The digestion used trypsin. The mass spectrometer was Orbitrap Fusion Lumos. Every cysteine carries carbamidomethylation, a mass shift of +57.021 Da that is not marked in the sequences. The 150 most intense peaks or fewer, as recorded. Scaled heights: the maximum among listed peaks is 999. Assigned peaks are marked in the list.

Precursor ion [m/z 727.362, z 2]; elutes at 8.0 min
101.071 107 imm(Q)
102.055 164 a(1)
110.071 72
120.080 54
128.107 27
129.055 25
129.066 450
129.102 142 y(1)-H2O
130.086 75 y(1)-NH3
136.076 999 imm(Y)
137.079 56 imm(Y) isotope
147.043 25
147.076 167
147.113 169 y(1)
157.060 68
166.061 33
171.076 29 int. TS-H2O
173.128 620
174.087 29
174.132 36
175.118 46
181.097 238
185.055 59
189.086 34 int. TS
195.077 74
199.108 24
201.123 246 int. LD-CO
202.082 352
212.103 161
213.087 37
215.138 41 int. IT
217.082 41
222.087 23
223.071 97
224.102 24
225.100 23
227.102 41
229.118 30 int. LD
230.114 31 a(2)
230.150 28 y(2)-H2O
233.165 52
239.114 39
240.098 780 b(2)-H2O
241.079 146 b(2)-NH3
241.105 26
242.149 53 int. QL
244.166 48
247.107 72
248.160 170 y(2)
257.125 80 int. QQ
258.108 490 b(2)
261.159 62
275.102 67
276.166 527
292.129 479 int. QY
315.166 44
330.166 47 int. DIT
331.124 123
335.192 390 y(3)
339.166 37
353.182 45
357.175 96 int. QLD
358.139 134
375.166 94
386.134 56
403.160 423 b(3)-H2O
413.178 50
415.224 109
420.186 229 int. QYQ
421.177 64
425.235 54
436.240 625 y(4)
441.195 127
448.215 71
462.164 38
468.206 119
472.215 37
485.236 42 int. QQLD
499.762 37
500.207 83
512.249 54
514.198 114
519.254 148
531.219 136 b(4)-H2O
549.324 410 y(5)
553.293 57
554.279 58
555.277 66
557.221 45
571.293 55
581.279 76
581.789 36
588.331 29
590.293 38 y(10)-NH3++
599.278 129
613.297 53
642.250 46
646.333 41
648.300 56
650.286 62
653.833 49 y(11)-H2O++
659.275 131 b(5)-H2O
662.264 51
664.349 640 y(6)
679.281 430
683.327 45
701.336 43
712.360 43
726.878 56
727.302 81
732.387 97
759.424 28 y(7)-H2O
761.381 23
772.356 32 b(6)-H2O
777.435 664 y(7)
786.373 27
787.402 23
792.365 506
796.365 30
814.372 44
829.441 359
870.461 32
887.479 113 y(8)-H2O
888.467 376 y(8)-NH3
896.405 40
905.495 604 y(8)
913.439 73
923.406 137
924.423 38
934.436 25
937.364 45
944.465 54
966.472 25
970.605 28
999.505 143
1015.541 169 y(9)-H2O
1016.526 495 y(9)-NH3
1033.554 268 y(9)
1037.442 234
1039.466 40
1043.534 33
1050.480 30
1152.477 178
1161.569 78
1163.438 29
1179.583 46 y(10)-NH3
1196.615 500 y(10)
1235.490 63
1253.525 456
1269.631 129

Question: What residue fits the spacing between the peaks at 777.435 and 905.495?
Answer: The residue matching the gap of 128.060 is glutamine (Q), residue mass 128.059.

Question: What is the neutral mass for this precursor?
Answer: 1452.709 Da. Working: subtract the proton mass 1.00728 from the m/z, then multiply by 2.

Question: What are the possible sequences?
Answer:
1) EQYQQLDITSTK: high

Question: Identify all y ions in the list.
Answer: y1, y2, y3, y4, y5, y6, y7, y8, y9 and y10.

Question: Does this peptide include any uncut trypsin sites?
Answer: Missed cleavages: none.

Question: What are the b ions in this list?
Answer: b2.